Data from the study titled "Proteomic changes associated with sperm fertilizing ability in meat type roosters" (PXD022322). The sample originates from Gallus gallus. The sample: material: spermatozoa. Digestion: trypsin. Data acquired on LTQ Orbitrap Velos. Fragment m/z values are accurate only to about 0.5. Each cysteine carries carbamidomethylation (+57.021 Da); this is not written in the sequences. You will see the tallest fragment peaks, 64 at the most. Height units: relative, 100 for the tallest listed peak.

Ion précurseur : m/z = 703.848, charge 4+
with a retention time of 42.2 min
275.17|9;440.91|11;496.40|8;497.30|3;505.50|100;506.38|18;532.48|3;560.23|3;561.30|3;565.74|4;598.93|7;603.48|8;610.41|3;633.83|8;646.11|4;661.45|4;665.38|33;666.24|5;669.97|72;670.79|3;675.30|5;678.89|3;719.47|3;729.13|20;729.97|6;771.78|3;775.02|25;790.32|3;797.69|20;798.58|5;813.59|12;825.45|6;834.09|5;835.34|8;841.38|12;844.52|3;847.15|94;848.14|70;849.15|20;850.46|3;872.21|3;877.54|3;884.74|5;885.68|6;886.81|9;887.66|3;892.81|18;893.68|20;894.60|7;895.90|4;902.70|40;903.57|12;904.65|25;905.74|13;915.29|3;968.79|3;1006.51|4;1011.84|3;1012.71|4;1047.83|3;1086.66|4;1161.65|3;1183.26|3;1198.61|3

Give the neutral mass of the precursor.
Using (m/z − 1.00728) × 4, the mass is 2811.363 Da.

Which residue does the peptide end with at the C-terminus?
Arginine [R].

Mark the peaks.
y7(2+) = 440.91, y8(2+) +E = 505.50, y12(2+) = 729.13, y13(2+) +H = 797.69, y15(2+) +IT = 904.65, y16(2+) +K = 968.79, y18(2+) +AS = 1047.83, y20(2+) +LD = 1161.65, y20(3+) = 775.02, y22(3+) +TD = 847.15, y23(3+) +H = 892.81, b2 +HH = 275.17, b6 = 719.47, b7 +A = 790.32, b8 +S = 877.54, b11(2+) +KIT = 610.41, b12(2+) +H = 678.89, b16(2+) = 902.70, b12-H2O(2+) = 669.97, b16-H2O(2+) = 893.68

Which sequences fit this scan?
HHTDLDASKITHGQFDERYVLSSR, 0.99

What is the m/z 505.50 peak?
That's y8(2+) at m/z 505.50, in other words the last 8 residues (ERYVLSSR), charge 2+.

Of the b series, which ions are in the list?
b2, b6, b7, b8, b11, b12 and b16.

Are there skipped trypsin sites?
2, located after K9 and R18.

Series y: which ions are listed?
y7, y8, y12, y13, y15, y16, y18, y20, y22 and y23.